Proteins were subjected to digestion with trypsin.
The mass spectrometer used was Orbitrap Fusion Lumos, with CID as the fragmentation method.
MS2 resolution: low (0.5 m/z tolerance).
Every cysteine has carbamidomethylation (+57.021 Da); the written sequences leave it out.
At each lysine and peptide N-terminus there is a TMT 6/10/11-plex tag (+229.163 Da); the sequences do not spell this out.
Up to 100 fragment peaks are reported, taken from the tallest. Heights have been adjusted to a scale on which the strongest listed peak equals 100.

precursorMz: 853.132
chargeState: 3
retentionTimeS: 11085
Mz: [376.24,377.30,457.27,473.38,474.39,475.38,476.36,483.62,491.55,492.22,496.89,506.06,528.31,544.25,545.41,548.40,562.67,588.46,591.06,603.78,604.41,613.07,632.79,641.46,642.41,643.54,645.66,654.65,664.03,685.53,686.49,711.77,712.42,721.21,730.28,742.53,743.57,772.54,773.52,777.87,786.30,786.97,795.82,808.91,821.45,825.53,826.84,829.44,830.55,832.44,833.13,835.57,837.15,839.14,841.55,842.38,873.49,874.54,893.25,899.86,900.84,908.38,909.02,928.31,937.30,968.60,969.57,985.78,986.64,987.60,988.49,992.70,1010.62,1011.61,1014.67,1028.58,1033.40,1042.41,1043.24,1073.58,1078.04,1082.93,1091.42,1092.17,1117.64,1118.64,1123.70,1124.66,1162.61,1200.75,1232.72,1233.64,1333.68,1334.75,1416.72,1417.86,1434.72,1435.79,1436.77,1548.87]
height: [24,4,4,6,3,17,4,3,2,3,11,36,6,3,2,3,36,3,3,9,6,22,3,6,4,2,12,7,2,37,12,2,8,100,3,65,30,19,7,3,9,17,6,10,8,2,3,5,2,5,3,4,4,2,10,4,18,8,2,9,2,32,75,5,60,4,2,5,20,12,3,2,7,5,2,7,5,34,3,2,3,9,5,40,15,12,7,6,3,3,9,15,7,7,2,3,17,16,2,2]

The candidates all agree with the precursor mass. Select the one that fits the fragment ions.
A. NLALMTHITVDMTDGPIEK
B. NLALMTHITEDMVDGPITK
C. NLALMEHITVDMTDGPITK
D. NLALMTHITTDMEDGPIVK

Answer: D
Compare the matched b and y ions: 17 for A, 16 for B, 9 for C and 28 for D.

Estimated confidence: secure, 99%
Assigned peaks:
- y1+, 376.24
- y1+ iso1, 377.30
- y2+, 475.38
- y2+ iso1, 476.36
- b7++, 506.06
- b3+, 528.31
- y13+++ or b8++, 562.67
- y3+, 588.46
- b9-H2O++, 603.78
- b9++, 613.07
- b4+, 641.46
- y4+, 685.53
- y4+ iso1, 686.49
- b11++, 721.21
- y5+, 742.53
- y5+ iso1, 743.57
- b5+, 772.54
- b5+ iso1, 773.52
- b12++, 786.30
- b6+, 873.49
- b6+ iso1, 874.54
- b14-H2O++ or b14-NH3++, 899.86
- b14++, 908.38
- b15++, 937.30
- y7-H2O+, 968.60
- y7+, 986.64
- y7+ iso1, 987.60
- b7+, 1010.62
- b7+ iso1, 1011.61
- b17++, 1042.41
- b18-H2O++ or b18-NH3++, 1082.93
- y8+, 1117.64
- y8+ iso1, 1118.64
- b8+, 1123.70
- b8+ iso1, 1124.66
- y9+, 1232.72
- y10+, 1333.68
- y10+ iso1, 1334.75
- y11-H2O+, 1416.72
- y11+, 1434.72
- y11+ iso1, 1435.79